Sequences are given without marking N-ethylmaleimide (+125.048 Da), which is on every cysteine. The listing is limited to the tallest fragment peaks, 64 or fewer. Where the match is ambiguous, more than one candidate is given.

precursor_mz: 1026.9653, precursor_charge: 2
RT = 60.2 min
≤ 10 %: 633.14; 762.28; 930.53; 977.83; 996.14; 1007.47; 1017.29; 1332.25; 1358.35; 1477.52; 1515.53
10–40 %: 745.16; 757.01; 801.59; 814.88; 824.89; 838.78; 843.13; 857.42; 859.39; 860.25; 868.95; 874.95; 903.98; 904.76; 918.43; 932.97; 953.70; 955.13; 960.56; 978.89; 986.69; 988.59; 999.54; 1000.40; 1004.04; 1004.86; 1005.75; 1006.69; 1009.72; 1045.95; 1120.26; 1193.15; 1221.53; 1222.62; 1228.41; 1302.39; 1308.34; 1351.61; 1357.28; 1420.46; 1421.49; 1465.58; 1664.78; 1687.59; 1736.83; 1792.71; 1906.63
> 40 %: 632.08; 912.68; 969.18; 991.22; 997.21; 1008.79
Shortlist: {"DLHGSWEGYTGENSPLYK": "50%", "something unlisted": "50%"}
Peak labels:
1008.79,y9
1228.41,y11
1357.28,y12
1687.59,y15
912.68,y16²⁺
969.18,y17²⁺
1332.25,b12
1906.63,b17
1515.53,b14-H2O
1009.72,y9+i
1358.35,y12+i

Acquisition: The proteins underwent trypsin digestion. The peptide ions were fragmented by CID; the mass spectrometer was Orbitrap Fusion Lumos. Fragments were measured at unit resolution, so match them within 0.5 m/z.